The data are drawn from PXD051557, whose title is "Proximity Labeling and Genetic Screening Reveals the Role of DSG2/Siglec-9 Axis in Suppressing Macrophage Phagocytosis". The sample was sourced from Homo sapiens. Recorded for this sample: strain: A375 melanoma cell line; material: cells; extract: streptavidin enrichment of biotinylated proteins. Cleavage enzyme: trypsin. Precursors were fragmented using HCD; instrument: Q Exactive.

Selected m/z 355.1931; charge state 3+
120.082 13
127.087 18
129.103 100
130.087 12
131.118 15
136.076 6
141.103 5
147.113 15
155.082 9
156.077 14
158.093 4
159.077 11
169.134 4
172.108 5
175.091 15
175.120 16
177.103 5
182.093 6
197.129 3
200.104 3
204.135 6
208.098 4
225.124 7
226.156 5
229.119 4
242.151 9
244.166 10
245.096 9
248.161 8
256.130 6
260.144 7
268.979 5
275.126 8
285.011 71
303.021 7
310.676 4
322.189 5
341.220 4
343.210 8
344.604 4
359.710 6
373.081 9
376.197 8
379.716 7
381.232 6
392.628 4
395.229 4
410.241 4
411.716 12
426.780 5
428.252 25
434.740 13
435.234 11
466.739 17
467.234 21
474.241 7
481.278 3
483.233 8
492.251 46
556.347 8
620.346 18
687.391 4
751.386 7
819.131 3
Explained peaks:
- y1-H2O+, 129.10
- y4+, 492.25
- y4-CH4SO+, 428.25
- y8-NH3++, 467.23
- y5+, 620.35
- y8-H2O++, 466.74
- y1+, 147.11
- y1-NH3+, 130.09
- y7++, 411.72
- b2+, 242.15
- y5-CH4SO+, 556.35
- y2+, 248.16
- y6++, 376.20
- y4-H2O+, 474.24
- y6+, 751.39
- b2-NH3+, 225.12
- y7-CH4SO++, 379.72
- y5++, 310.68
- y6-CH4SO+, 687.39
Leading candidate: IQAMKPM(ox)TK
Certainty: near certain
Close rivals: none
Modifications: oxidation on M7
Molecular formula: C45H82N12O13S2
Theoretical neutral mass: 1062.5566 Da
Cleavages seen: 6 of 8
Source protein: ADP-ribosylation factor-like protein 6-interacting protein 4 (ARL6IP4, Q66PJ3)
Organism: Homo sapiens
Neutral mass: 1062.557 Da
Stretches of unproven order: I1-Q2, P6-M7